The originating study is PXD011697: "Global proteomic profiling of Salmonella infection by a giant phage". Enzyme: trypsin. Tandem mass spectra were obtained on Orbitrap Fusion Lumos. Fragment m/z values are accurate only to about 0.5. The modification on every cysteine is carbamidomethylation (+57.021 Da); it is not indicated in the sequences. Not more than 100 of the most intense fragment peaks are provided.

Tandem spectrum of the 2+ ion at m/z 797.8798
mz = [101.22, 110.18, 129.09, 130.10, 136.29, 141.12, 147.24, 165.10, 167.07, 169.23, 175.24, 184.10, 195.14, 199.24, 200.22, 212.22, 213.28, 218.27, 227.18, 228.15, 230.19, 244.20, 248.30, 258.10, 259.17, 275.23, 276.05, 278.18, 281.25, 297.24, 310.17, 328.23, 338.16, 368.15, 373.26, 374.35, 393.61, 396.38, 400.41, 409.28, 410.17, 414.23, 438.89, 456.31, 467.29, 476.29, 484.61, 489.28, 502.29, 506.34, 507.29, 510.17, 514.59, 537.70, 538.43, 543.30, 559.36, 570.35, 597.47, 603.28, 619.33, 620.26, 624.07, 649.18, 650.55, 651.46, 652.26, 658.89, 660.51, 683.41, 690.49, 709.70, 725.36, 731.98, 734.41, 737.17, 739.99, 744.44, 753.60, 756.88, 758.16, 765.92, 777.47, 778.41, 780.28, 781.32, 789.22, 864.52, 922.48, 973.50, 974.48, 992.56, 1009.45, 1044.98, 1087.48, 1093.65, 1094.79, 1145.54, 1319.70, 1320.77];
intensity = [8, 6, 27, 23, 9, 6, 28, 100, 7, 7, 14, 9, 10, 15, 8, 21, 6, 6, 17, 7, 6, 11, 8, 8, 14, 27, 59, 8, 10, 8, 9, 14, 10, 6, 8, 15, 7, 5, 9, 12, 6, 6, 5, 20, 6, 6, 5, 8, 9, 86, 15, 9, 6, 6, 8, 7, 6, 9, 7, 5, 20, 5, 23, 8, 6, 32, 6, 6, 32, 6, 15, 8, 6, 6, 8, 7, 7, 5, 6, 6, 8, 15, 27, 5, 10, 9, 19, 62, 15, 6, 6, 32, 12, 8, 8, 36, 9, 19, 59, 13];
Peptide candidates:
1) M[Oxidation]QPETQSSALPAYR (very strong, 99%)
Monoisotopic mass: 1593.7457 Da
Intensity explained: 44%
Backbone bonds with an ion: 12 of 13
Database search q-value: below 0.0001
Neutral mass: 1593.745 Da
Residues the ladder does not order: M1-Q2
Fragment ions: y1 (175.24) | b2-H2O (258.10) | b2-NH3 (259.17) | b2 (276.05) | y2 (338.16) | b3 (373.26) | y3 (409.28) | y4-NH3 (489.28) | b4 (502.29) | y4 (506.34) | y4 M+1 (507.29) | y10-H2O(2+) (538.43) | b5 (603.28) | y5 (619.33) | y5 M+1 (620.26) | y12-H2O(2+) (651.46) | y12(2+) (660.51) | y6 (690.49) | y7 (777.47) | y7 M+1 (778.41) | precursor-H2O(2+) (789.22) | y8 (864.52) | y9-H2O (974.48) | y9 (992.56) | y10 (1093.65) | y10 M+1 (1094.79) | y12 (1319.70) | y12 M+1 (1320.77)